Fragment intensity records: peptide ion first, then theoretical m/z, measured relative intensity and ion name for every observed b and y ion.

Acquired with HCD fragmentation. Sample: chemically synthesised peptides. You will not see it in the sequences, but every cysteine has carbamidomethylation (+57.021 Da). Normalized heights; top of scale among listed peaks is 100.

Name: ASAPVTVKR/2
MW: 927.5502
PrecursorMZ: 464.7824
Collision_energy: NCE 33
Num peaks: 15
159.0764 13 b2+
175.1190 22 y1+
252.1686 3 y4++
301.7029 2 y5++
303.2139 5 y2+
327.1663 2 b4+
350.2292 100 y6++
385.7478 17 y7++
402.2823 8 y3+
429.2638 4 y8++
503.3300 68 y4+
602.3984 39 y5+
699.4512 99 y6+
770.4883 13 y7+
857.5203 6 y8+

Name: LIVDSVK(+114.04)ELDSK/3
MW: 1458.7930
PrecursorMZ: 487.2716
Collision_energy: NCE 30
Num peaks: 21
147.1128 16 y1+
227.1754 66 b2+
234.1448 100 y2+
326.2438 3 b3+
349.1718 37 y3+
417.2218 21 y6++
441.2708 3 b4+
462.2558 30 y4+
466.7560 13 y7++
510.2720 40 y8++
528.3028 5 b5+
567.7855 34 y9++
591.2985 64 y5+
617.3197 60 y10++
627.3712 1 b6+
673.8618 11 y11++
833.4363 93 y6+
932.5048 16 y7+
1019.5367 37 y8+
1134.5637 42 y9+
1233.6321 3 y10+

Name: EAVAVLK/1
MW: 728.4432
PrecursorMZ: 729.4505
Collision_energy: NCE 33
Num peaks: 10
147.1128 28 y1+
201.0870 21 b2+
260.1969 30 y2+
300.1554 55 b3+
359.2653 19 y3+
371.1925 100 b4+
430.3024 21 y4+
470.2609 32 b5+
529.3708 7 y5+
583.3450 6 b6+